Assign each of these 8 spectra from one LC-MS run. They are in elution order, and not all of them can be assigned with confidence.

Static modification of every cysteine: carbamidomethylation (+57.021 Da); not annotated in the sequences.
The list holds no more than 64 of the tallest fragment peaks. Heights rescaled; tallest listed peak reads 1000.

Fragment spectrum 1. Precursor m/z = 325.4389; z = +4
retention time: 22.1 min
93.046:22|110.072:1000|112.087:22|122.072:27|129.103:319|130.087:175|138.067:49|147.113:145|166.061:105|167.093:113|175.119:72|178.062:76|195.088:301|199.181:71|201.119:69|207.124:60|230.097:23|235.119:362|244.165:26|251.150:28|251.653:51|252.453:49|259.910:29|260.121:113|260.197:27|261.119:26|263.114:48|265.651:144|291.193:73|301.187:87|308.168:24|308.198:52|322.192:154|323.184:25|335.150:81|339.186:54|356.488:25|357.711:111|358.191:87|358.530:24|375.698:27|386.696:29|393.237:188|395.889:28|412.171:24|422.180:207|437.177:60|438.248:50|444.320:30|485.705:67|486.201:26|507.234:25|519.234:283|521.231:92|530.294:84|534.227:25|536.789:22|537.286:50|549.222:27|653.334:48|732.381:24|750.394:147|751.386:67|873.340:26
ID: LLGHKPSQHGPK (0.99)
Monoisotopic mass: 1297.7255 Da
Precursor neutral mass: 1297.726 Da
Order not fixed by the main ion series: H4-K5, S7-Q8
Assigned peaks: 110.072 -> H immonium, 129.103 -> y1-H2O+, 130.087 -> y1-NH3+, 147.113 -> y1+, 199.181 -> a2+, 244.165 -> y2+, 301.187 -> y3+, 323.184 -> internal-GHK, 339.186 -> y9+++, 358.191 -> y10+++, 375.698 -> y7++, 395.889 -> y11+++, 438.248 -> y4+, 507.234 -> internal-PSQHG, 536.789 -> y10++, 653.334 -> y6+, 732.381 -> y7-H2O+, 750.394 -> y7+

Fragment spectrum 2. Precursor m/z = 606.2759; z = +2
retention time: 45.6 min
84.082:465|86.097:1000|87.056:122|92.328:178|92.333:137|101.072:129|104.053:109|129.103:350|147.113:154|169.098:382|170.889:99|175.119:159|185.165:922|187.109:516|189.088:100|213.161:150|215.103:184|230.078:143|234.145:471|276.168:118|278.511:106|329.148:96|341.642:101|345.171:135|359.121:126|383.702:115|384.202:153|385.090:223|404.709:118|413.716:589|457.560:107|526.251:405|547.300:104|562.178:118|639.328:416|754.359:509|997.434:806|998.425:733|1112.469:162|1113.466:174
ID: VDNEDIYESK (0.99)
Monoisotopic mass: 1210.5354 Da
Precursor neutral mass: 1210.537 Da
Order not fixed by the main ion series: Y7-E8
Assigned peaks: 84.082 -> K-NH3 immonium, 86.097 -> L/I immonium, 87.056 -> N immonium, 129.103 -> y1-H2O+, 147.113 -> y1+, 187.109 -> a2+, 215.103 -> b2+, 230.078 -> internal-DN, 234.145 -> y2+, 329.148 -> b3+, 345.171 -> y3-H2O+, 359.121 -> internal-DNE, 526.251 -> y4+, 639.328 -> y5+, 754.359 -> y6+, 997.434 -> y8+, 1112.469 -> y9+, 1113.466 -> y9+ M+1

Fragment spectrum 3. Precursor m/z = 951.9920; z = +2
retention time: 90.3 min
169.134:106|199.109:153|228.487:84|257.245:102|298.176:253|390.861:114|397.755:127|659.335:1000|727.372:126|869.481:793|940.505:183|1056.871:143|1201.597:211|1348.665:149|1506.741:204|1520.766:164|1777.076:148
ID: TPVVGTFCTAPLPVNDSK (0.90)
Monoisotopic mass: 1901.9557 Da
Precursor neutral mass: 1901.969 Da
Order not fixed by the main ion series: T1-P2, G5-T6, C8-T9, P11-L12, P13-K18
Assigned peaks: 199.109 -> b2+, 298.176 -> b3+, 659.335 -> y6+, 869.481 -> y8+, 940.505 -> y9+, 1201.597 -> y11+, 1348.665 -> y12+, 1506.741 -> y14+

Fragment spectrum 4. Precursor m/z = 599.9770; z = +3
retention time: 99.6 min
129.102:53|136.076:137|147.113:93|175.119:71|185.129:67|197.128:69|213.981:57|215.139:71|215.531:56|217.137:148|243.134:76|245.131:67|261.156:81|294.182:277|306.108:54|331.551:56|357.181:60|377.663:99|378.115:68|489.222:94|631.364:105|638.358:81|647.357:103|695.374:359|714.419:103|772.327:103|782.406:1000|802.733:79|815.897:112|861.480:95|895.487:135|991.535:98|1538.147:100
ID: MLENQSSLLSGSSGIFK (0.90)
Monoisotopic mass: 1796.8978 Da
Precursor neutral mass: 1796.909 Da
Order not fixed by the main ion series: M1-L2, E3-L8, S12-I15
Assigned peaks: 129.102 -> y1-H2O+, 147.113 -> y1+, 215.139 -> internal-LE-CO, 217.137 -> a2+, 243.134 -> internal-LE, 245.131 -> b2+, 294.182 -> y2+, 638.358 -> y6+, 695.374 -> y7+, 772.327 -> b7-H2O+, 782.406 -> y8+, 895.487 -> y9+

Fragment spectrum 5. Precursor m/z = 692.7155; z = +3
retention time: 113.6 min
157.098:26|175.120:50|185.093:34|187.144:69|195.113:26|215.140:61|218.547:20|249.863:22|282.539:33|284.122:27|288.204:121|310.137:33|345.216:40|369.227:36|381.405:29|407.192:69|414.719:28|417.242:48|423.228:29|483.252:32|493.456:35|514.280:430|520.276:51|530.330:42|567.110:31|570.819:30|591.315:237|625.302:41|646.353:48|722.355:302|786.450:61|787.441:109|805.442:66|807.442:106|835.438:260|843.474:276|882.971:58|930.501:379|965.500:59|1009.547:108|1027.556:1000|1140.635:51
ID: LTPPPDLAMLPSGGAQLELR (0.99)
Monoisotopic mass: 2075.1085 Da
Precursor neutral mass: 2075.125 Da
Order not fixed by the main ion series: L1-T2, P4-A8, G14-Q16
Assigned peaks: 157.098 -> internal-PS-CO, 175.120 -> y1+, 185.093 -> internal-PS, 187.144 -> a2+, 195.113 -> internal-PP, 215.140 -> b2+, 288.204 -> y2+, 310.137 -> internal-PPD, 407.192 -> internal-PPPD, 417.242 -> y3+, 423.228 -> internal-PPDL, 514.280 -> y10++, 520.276 -> internal-PPPDL, 530.330 -> y4+, 570.819 -> y11++, 591.315 -> internal-PPPDLA, 625.302 -> internal-PPDLAM, 786.450 -> y7+, 787.441 -> b8-H2O+, 805.442 -> b8+, 843.474 -> y8+, 882.971 -> y17++, 930.501 -> y9+, 1009.547 -> y10-H2O+, 1027.556 -> y10+, 1140.635 -> y11+

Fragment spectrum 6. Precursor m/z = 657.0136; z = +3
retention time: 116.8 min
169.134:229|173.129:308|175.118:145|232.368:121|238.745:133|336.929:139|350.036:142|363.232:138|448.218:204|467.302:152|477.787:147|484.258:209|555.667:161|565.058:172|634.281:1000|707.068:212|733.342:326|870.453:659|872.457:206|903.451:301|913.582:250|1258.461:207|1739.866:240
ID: FPLPTWQPVAVVGEGTDR (0.90)
Monoisotopic mass: 1968.0105 Da
Precursor neutral mass: 1968.019 Da
Order not fixed by the main ion series: F1-Q7, P8-V9, A10-V11, G13-E14, G15-D17
Assigned peaks: 175.118 -> y1+, 448.218 -> y4+, 634.281 -> y6+, 733.342 -> y7+, 870.453 -> b7+, 903.451 -> y9+

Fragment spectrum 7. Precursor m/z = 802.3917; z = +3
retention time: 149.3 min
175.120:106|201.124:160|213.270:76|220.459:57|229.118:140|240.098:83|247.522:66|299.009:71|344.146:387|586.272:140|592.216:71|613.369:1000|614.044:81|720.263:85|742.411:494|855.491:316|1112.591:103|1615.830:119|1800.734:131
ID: DLDLEVFCDSVEQLEPELVR (0.90)
Monoisotopic mass: 2404.1468 Da
Precursor neutral mass: 2404.153 Da
Order not fixed by the main ion series: D1-L2, L4-E5, V6-V11, E12-Q13, P16-V19
Assigned peaks: 175.120 -> y1+, 201.124 -> a2+, 229.118 -> b2+, 344.146 -> b3+, 586.272 -> b5+, 613.369 -> y5+, 742.411 -> y6+, 855.491 -> y7+, 1112.591 -> y9+

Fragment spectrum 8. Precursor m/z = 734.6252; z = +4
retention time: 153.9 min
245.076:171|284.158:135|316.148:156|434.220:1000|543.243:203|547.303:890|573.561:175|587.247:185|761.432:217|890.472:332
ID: NPPVILYDEATSSLDSITEETILGAMR (0.60); or anything else (0.40)
Precursor neutral mass: 2934.472 Da
Assigned peaks: 245.076 -> internal-DE, 316.148 -> internal-SLD, 434.220 -> y4+, 547.303 -> y5+, 761.432 -> y7+, 890.472 -> y8+

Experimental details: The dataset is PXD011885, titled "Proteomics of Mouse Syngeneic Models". The sample analysed here came from Mus musculus. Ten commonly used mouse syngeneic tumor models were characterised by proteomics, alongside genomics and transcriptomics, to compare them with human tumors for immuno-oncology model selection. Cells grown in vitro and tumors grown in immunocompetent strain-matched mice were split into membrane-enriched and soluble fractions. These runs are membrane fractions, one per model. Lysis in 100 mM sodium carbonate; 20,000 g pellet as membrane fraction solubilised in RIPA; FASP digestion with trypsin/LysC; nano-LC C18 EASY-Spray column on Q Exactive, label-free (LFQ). Experimental condition: strain: RENCA; tumor type: renal cancer; extract: membrane-enriched fraction. The protease here was trypsin. How were the spectra acquired? On Q Exactive, using HCD.